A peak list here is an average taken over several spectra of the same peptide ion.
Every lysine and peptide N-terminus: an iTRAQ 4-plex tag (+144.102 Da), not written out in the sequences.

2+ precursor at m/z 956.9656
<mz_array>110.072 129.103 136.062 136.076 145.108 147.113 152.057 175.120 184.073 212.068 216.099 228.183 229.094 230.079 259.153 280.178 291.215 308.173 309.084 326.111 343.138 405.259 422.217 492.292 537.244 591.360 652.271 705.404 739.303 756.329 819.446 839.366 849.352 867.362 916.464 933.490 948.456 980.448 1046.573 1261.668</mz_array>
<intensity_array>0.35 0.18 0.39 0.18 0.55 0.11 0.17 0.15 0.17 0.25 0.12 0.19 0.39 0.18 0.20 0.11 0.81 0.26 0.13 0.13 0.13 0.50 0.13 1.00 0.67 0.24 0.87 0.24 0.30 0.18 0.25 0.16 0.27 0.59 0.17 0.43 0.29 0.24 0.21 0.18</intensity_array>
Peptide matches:
- YNDDSQINNNVSNK 99%
Modifications: only the fixed ones
Elemental formula: C73[13C]6H125N23[15N]2O30
Monoisotopic mass: 1911.9166 Da
Taxon: Plasmodium falciparum
Peak assignments: 136.076 is immonium Y, 145.108 is intact tag, 216.099 is int. SQ, 229.094 is int. NN, 230.079 is int. ND, 280.178 is a1, 291.215 is y1, 308.173 is b1, 343.138 is int. NNN, 405.259 is y2, 422.217 is b2, 492.292 is y3, 537.244 is b3, 591.360 is y4, 652.271 is b4, 705.404 is y5, 739.303 is b5, 819.446 is y6, 839.366 is a6, 849.352 is b6-H2O, 867.362 is b6, 916.464 is y7-NH3, 933.490 is y7, 948.456 is precursor-NH3++, 980.448 is b7, 1046.573 is y8, 1261.668 is y10

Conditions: The specimen is from Plasmodium falciparum. Acquired with HCD fragmentation.